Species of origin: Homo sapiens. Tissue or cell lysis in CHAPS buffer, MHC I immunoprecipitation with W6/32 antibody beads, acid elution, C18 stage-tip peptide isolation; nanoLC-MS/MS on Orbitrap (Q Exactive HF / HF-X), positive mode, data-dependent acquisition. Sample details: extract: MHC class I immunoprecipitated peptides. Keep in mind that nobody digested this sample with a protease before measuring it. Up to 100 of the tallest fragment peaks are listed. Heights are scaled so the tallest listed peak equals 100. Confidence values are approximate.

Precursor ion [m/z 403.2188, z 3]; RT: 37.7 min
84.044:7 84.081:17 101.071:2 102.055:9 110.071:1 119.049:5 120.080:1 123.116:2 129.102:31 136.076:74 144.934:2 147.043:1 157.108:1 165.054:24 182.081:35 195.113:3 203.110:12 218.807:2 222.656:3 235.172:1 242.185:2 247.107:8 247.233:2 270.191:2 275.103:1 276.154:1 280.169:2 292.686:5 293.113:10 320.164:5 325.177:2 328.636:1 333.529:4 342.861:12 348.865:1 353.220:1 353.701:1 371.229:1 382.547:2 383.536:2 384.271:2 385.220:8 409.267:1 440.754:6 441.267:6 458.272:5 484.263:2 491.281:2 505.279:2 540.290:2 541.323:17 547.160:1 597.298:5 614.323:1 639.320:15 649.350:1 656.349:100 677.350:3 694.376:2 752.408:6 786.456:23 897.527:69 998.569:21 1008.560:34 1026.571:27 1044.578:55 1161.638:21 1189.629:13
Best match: RLRDDIKEY
Match probability: 99%
Other contenders: nothing close
Mods: none | Formula: C52H86N16O17 | Monoisotopic mass: 1206.6357 Da | Mass error: -0.9 ppm | Explained intensity: 63% | Bonds covered: 6 of 8 | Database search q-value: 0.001 | Species: Homo sapiens | Precursor neutral mass: 1206.635 Da | Order taken from the database: R1-L2, R3-D4
What each peak is: 182.081 is y(1)+ | 270.191 is b(2)+ | 541.323 is b(4)+ | 656.349 is b(5)+ | 385.220 is b(6)++ | 897.527 is b(7)+ | 1026.571 is b(8)+ | 293.113 is y(2)-H2O+ | 409.267 is b(3)-NH3+ | 639.320 is b(5)-NH3+ | 320.164 is b(5)-NH3++ | 752.408 is b(6)-NH3+ | 440.754 is b(7)-NH3++ | 1008.560 is b(8)-H2O+ | 505.279 is b(8)-NH3++ | 998.569 is a(8)+ | 242.185 is internal IK | 353.220 is internal IKE-H2O | 371.229 is internal IKE | 84.044 is immonium E-H2O | 84.081 is immonium K-NH3 | 102.055 is immonium E | 136.076 is immonium Y